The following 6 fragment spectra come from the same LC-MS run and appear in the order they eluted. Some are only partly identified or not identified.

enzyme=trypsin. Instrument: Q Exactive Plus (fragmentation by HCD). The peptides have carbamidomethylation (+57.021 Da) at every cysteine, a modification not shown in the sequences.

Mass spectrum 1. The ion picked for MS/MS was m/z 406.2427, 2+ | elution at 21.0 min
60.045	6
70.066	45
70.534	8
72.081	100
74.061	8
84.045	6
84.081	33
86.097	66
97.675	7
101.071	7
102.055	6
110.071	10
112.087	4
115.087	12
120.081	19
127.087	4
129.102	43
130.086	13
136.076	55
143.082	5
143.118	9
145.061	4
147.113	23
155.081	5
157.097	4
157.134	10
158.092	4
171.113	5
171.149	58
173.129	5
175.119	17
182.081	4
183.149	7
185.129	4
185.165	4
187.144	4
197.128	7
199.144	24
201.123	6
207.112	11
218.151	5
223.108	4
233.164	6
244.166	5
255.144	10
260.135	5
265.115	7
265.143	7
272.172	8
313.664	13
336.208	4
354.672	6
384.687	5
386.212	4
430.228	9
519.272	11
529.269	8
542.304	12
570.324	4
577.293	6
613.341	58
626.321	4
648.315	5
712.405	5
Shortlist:
#1 VVAGVNPR (strong, 85%)
Modifications: none
Bonds covered: 6 of 7
Measured neutral mass: 810.471 Da
Fragment annotation:
- y1, 175.12
- y2, 272.17
- y3, 386.21
- y5, 542.30
- y6, 613.34
- y7, 712.41
- b2, 199.14
- y1-NH3, 158.09
- y2-NH3, 255.14
- a2, 171.15
- imm P, 70.07
- imm V, 72.08
- imm R-NH3, 112.09

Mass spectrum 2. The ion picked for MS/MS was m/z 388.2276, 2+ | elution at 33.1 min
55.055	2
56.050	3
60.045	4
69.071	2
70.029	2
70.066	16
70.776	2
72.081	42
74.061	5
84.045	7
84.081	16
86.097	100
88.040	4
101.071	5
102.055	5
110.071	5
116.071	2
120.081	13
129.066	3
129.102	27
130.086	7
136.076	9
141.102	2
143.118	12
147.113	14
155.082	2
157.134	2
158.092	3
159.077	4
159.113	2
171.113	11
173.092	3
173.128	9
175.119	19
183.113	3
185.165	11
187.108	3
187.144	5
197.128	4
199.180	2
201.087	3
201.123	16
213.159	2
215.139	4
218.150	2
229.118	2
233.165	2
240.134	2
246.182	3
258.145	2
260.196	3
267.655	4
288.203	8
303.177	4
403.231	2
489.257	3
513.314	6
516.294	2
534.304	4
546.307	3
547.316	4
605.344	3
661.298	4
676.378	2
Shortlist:
#1 VAAPYVR (weak, 55%)
Measured neutral mass: 774.441 Da
Fragment annotation:
- y1, 175.12
- y4, 534.30
- y4(2+), 267.66
- y5, 605.34
- y5(2+), 303.18
- y6, 676.38
- b2, 171.11
- y1-NH3, 158.09
- y4-H2O, 516.29
- a2, 143.12
- AAP internal, 240.13
- imm P, 70.07
- imm V, 72.08
- imm Y, 136.08

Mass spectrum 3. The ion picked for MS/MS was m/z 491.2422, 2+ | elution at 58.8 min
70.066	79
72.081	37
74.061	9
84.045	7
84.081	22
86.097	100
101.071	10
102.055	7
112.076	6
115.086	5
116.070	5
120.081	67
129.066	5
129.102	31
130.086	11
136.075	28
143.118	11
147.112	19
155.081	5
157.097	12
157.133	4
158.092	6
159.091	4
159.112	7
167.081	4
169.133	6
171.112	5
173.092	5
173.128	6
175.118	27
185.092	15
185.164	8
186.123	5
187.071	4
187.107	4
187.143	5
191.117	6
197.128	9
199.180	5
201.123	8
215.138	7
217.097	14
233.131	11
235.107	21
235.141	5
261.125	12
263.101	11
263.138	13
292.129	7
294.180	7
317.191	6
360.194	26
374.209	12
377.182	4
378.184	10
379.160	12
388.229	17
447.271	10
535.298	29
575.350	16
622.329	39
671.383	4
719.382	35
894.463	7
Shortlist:
#1 FDPSFAAAR (strong, 95%)
Modifications: none
Bonds covered: 6 of 8
Measured neutral mass: 980.470 Da
Fragment annotation:
- y1, 175.12
- y3, 317.19
- y4, 388.23
- y5, 535.30
- y6, 622.33
- y7, 719.38
- y7(2+), 360.19
- b2, 263.10
- y1-NH3, 158.09
- a2, 235.11
- SFAA internal, 377.18
- imm P, 70.07
- imm F, 120.08

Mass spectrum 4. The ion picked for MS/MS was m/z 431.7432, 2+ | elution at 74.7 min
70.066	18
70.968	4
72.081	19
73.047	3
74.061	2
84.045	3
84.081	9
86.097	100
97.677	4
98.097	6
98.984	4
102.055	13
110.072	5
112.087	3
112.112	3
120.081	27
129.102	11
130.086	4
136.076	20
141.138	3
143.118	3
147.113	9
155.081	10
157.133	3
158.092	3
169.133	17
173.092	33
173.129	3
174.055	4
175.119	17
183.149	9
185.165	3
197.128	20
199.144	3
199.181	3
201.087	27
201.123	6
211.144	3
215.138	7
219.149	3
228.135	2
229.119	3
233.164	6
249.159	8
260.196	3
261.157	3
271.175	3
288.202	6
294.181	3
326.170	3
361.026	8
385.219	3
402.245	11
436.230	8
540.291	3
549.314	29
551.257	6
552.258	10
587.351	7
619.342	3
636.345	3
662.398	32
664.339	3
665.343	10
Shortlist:
#1 AELFNLR (strong, 85%)
Modifications: none
Bonds covered: 5 of 6
Measured neutral mass: 861.472 Da
Fragment annotation:
- y1, 175.12
- y2, 288.20
- y3, 402.25
- y4, 549.31
- y5, 662.40
- b2, 201.09
- y1-NH3, 158.09
- y2-NH3, 271.18
- y3-NH3, 385.22
- a2, 173.09
- NL internal, 228.14
- LF-CO internal, 233.16
- LF internal, 261.16
- imm E-H2O, 84.05
- imm L/I, 86.10
- imm E, 102.06
- imm R-NH3, 112.09
- imm F, 120.08

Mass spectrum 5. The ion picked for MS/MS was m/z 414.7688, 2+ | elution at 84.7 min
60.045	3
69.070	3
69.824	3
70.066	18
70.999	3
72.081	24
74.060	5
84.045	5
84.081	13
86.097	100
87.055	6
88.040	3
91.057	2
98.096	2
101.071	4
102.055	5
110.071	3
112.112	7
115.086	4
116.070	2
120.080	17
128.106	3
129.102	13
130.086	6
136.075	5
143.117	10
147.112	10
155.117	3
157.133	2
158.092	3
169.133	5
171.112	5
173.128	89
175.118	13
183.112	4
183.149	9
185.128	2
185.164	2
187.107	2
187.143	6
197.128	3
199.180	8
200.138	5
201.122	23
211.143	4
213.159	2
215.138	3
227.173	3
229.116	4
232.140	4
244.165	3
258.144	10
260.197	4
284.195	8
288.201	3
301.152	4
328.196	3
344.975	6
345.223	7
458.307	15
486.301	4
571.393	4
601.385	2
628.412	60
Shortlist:
#1 SIGLLLGR (strong, 90%)
Modifications: none
Bonds covered: 6 of 7
Measured neutral mass: 827.523 Da
Fragment annotation:
- y1, 175.12
- y2, 232.14
- y3, 345.22
- y4, 458.31
- y5, 571.39
- y6, 628.41
- b2, 201.12
- b3, 258.14
- y1-NH3, 158.09
- y3-NH3, 328.20
- b2-H2O, 183.11
- a1, 60.05
- a2, 173.13
- IG-CO internal, 143.12
- IG internal, 171.11
- LL-CO internal, 199.18
- LL internal, 227.17
- IGL internal, 284.20
- imm L/I, 86.10

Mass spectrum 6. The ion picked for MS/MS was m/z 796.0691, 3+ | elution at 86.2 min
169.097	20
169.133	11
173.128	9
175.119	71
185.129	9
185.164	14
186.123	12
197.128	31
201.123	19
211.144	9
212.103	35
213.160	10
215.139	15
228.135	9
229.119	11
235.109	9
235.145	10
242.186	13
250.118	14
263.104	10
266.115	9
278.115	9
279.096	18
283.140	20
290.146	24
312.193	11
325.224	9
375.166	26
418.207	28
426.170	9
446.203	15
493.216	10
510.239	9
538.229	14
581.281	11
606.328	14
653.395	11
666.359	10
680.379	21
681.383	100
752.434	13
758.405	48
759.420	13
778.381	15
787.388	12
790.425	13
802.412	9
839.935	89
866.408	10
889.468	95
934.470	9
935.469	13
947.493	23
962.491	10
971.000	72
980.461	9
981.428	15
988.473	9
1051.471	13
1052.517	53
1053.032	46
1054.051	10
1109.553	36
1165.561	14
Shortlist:
#1 APNYYVYGQVQRPGQYVLDR (strong, 90%)
Modifications: none
Bonds covered: 9 of 19
Measured neutral mass: 2385.185 Da
Fragment annotation:
- y1, 175.12
- y2, 290.15
- y8, 947.49
- y13(2+), 758.41
- y14(2+), 839.94
- y15(2+), 889.47
- y16(2+), 971.00
- y18(2+), 1109.55
- b2, 169.10
- b3, 283.14
- b4, 446.20
- y16-NH3(2+), 962.49
- b3-NH3, 266.12
- a4, 418.21
- VL-CO internal, 185.16
- LD-CO internal, 201.12
- PN internal, 212.10
- VL internal, 213.16
- QV internal, 228.14
- LD internal, 229.12
- NY-CO internal, 250.12
- NY internal, 278.12
- PNY internal, 375.17
- PNYY internal, 538.23